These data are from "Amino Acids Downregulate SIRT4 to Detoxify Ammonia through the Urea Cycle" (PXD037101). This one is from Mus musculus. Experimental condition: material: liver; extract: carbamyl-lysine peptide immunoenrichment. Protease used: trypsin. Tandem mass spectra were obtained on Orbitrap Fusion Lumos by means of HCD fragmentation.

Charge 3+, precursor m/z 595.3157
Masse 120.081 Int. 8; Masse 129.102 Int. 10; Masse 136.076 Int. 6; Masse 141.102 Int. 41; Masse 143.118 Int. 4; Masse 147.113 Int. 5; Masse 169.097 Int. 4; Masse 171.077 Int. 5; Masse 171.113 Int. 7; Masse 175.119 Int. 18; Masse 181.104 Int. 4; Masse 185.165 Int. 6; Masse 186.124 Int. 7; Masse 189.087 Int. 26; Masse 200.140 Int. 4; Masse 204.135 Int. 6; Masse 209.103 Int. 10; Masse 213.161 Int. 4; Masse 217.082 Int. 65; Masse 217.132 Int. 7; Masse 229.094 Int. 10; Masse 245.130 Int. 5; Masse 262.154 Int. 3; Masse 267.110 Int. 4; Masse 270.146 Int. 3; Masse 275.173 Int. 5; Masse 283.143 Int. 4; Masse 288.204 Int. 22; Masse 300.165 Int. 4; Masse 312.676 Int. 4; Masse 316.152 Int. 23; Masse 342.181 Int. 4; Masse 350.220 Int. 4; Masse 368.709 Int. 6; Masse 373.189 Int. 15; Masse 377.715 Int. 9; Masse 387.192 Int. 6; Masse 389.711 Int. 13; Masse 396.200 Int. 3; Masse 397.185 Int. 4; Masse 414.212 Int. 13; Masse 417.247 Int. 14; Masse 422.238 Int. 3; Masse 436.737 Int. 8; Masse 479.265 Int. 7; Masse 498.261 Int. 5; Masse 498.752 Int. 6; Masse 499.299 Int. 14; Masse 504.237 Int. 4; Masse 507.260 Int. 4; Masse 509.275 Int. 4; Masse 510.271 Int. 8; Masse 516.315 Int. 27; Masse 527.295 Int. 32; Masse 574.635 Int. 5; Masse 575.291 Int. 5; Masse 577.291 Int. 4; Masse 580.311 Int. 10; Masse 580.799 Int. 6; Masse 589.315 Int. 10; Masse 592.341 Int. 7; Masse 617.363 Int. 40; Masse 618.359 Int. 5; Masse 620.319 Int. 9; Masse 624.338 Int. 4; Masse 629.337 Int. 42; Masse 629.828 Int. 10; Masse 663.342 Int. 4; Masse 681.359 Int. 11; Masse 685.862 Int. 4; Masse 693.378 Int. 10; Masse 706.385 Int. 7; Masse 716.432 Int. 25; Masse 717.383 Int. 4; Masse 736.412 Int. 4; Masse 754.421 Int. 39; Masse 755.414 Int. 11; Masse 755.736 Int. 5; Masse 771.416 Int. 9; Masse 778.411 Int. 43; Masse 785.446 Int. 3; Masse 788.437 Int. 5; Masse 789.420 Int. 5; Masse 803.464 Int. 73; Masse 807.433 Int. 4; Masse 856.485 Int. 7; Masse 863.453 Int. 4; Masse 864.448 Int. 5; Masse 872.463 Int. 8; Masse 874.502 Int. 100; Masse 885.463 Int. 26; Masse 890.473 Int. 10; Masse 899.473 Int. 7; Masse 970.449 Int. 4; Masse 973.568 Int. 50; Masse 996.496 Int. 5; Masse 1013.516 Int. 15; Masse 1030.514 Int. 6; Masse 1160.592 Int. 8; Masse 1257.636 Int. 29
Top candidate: K[Carbamidomethyl]NNIPFQMHTVELR
Confidence in the match: 75%
Other contenders: [Carbamidomethyl]-KNNIPFQMHTVELR 15%
Too few site-determining ions to place the modification firmly.
From protein: Glutathione S-transferase theta-1 (Gstt1, Q64471); Residues: 23-36
Annotation, taking the likeliest candidate:
120.08  Imm-F
175.12  y1
283.14  b2-NH3
288.20  y2
300.17  b2
312.68  b5(2+)
368.71  y6-H2O(2+)
373.19  int. PFQ
377.72  y6(2+)
396.20  b3-H2O
397.19  b3-NH3
414.21  b3
417.25  y3
498.26  y8-H2O(2+)
498.75  y8-NH3(2+)
499.30  a4
507.26  y8(2+)
510.27  b4-NH3
516.32  y4
527.30  b4
575.29  b9-H2O(2+)
580.80  y9(2+)
589.32  parent-H2O(3+)
617.36  y5
620.32  y10-H2O(2+)
685.86  y11(2+)
736.41  y6-H2O
754.42  y6
771.42  b6
885.46  y7
899.47  b7
996.50  y8-NH3
1013.52  y8
1030.51  b8
1160.59  y9
1257.64  y10